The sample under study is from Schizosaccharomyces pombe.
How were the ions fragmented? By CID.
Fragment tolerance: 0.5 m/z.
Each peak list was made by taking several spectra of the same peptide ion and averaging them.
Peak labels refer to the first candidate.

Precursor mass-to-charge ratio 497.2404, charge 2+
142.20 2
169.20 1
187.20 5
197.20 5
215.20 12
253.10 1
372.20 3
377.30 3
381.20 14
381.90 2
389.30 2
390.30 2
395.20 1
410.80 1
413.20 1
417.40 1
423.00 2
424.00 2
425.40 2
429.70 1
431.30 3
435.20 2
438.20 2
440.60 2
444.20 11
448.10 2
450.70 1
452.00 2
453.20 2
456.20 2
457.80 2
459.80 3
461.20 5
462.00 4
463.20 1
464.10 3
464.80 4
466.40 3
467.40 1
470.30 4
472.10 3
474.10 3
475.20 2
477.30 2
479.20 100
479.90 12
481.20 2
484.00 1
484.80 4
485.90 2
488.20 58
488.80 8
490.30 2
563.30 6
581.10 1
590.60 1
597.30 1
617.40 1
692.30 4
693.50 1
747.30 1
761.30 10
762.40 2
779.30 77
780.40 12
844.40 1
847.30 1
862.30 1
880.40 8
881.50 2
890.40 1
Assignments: y_3+ (377.30) | y_5+ (563.30) | y_6+ (692.30) | y_7+ (779.30) | y_7++ (390.30) | y_8+ (880.40) | b_2+ (215.20) | b_4+ (431.30) | y_7-H2O+ (761.30) | y_7-H2O++ (381.20) | b_2-H2O+ (197.20) | a_2+ (187.20) | precursor-H2O++ (488.20) | y_7-H2O+ iso1 (762.40) | y_7+ iso1 (780.40) | y_8+ iso1 (881.50)
First choice: ITSEADTEK, high, 99%
Mods: none; Chemical formula: C40H68N10O19; Explained intensity: 49%; Protein match: Eukaryotic translation initiation factor 4 gamma (tif471, Q10475); Residues the ladder does not order: A5-D6, T7-K9